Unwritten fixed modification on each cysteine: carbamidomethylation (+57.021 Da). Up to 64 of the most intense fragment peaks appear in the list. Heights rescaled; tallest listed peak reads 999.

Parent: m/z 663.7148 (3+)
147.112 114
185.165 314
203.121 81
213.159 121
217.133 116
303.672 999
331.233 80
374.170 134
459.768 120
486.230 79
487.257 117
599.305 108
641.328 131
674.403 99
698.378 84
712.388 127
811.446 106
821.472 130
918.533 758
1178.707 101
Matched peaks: 147.11 is y1 +K, 331.23 is y3 +AI, 674.40 is y6 +ELT, 821.47 is y7 +F, 918.53 is y8 +P, 459.77 is y8(2+), 213.16 is b2 +IV, 712.39 is b7, 811.45 is b8 +V, 185.17 is a2, 374.17 is internal PFE, 487.26 is internal LPFE
Match: IVLDVDGVFLPFELTAIK - 90%
Calculated monoisotopic mass: 1988.1234 Da | Mass error: -0.4 ppm | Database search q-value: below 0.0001

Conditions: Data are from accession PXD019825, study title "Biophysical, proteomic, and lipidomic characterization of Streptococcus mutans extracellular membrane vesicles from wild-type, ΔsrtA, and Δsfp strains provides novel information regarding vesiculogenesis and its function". organism=Streptococcus mutans serotype C. Experimental condition: material: cytoplasmic membrane; medium: Terleckyj defined medium; genotype: wild type. The protease here was trypsin. MS/MS acquired on Q Exactive HF.